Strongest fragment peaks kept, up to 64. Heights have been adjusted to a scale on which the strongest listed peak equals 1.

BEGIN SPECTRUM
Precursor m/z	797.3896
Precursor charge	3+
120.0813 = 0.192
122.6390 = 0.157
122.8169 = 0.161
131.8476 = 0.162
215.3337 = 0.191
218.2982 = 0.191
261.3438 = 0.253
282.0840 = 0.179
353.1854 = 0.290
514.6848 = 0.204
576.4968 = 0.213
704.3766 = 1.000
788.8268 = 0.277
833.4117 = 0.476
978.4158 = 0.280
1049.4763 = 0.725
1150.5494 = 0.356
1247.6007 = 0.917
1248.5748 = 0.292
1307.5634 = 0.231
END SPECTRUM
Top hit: EAGLMLPTATSAPTTDEPDFVAR, probability 60% or something else, probability 40%
Precursor neutral mass: 2389.147 Da
Annotation:
704.3766: y6
1247.6007: y11
1049.4763: y9
833.4117: y7
1150.5494: y10
353.1854: b4-H2O
120.0813: Imm-F

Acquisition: Species listed for the study: Spodoptera frugiperda and Trichoplusia ni. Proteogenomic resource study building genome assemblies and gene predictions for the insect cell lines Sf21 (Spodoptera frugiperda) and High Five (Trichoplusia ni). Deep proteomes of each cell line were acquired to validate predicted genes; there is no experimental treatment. Conditions of this sample: strain: High Five; material: cells; extract: tryptic peptides, high pH reversed-phase prefractionated; method: MaxQuant Andromeda peak list, HCD FTMS. Proteins were subjected to digestion with trypsin. Fragment peaks have been charge-reduced to 1+ wherever their charge could be determined.